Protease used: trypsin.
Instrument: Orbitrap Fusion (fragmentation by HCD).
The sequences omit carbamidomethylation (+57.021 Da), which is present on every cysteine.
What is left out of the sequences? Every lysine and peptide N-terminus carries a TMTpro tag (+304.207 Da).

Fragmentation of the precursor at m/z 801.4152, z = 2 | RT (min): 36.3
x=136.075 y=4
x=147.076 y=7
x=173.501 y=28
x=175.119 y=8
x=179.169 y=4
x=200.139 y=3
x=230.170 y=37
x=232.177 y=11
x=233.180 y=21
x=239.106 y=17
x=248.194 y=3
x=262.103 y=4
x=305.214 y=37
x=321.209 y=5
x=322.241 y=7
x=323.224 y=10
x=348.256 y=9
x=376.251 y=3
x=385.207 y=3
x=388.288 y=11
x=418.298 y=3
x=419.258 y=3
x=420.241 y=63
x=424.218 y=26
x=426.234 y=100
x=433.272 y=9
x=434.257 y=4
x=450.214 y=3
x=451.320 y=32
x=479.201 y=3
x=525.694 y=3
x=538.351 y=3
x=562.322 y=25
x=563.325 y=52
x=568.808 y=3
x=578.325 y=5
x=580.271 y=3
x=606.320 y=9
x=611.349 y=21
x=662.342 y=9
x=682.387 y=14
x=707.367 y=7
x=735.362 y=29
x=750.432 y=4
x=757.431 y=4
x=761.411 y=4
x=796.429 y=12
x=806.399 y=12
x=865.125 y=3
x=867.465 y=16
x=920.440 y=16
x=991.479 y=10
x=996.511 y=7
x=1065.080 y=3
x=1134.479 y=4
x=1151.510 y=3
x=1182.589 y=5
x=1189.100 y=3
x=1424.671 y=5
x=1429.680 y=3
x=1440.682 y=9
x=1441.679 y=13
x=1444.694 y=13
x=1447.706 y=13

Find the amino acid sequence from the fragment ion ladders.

A precursor at m/z 801.4152 with charge 2+ means a neutral mass of 1600.816 Da.

The y series is read from the C-terminus and starts from water plus a proton (19.018):
y1 451.320: +432.302 = K(+304.21)
y2 611.349: +160.029 = C(+57.02)
y3 682.387: +71.038 = A
y4 796.429: +114.042 = N
y5 867.465: +71.036 = A
y6 996.511: +129.046 = E
y7 1182.589: +186.078 = W
Whole peptide (MH+) minus the last y ion: 419.23 = D with the terminal +304.21

Start at 1.007 (a proton) and follow the b series from the N-terminus:
b1 420.241: +419.234 = D with the terminal +304.21
b2 606.320: +186.079 = W
b3 735.362: +129.042 = E
b4 806.399: +71.037 = A
b5 920.440: +114.041 = N
b6 991.479: +71.039 = A
b7 1151.510: +160.031 = C(+57.02)
Remaining mass between the last b ion and MH+ - H2O: 432.30 = K(+304.21)

The assignment is DWEANACK, and calculation gives its mass as 1600.816 Da.

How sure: almost certain
Peak annotations:
451.320: y1
611.349: y2
682.387: y3
796.429: y4
867.465: y5
996.511: y6
1182.589: y7
420.241: b1
606.320: b2
735.362: b3
806.399: b4
920.440: b5
991.479: b6
1151.510: b7
1134.479: b7-NH3
578.325: a2
707.367: a3
305.214: whole tag